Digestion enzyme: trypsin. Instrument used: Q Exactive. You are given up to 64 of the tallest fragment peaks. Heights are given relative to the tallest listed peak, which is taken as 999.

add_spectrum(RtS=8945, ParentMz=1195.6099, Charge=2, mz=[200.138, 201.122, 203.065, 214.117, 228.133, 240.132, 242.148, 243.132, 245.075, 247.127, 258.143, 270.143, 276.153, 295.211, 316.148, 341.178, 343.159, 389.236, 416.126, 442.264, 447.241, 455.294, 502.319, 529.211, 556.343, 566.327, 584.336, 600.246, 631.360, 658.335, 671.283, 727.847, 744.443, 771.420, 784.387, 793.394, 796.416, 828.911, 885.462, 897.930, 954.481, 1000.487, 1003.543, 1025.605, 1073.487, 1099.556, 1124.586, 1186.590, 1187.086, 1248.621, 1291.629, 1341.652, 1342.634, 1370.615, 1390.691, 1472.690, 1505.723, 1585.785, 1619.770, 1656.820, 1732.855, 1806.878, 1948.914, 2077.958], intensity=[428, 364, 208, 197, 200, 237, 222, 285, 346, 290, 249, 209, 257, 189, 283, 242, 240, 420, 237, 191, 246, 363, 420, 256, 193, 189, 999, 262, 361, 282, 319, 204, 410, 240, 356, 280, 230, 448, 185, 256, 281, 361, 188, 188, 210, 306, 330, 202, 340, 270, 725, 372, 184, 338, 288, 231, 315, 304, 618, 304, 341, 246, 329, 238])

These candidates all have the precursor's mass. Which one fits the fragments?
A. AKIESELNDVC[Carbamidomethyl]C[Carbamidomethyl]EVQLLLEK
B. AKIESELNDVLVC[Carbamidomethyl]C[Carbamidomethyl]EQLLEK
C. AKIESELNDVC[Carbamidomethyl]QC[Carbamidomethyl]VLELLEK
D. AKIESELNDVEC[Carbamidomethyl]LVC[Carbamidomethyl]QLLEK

Answer C: AKIESELNDVC[Carbamidomethyl]QC[Carbamidomethyl]VLELLEK.

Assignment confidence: good
Explained peaks: y2 (276.153), y3 (389.236), y4 (502.319), y5 (631.360), y6 (744.443), y8 (1003.543), y10 (1291.629), y11 (1390.691), y12 (1505.723), y13 (1619.770), y14 (1732.855), y16 (1948.914), y17 (2077.958), b2 (200.138), b4 (442.264), b6 (658.335), b7 (771.420), b8 (885.462), b9 (1000.487), b10 (1099.556), y2-H2O (258.143), b3-H2O (295.211), b12-NH3 (1370.615), precursor-H2O++ (1186.590), precursor-NH3++ (1187.086), int LN (228.133), int IE (243.132), int LND (343.159)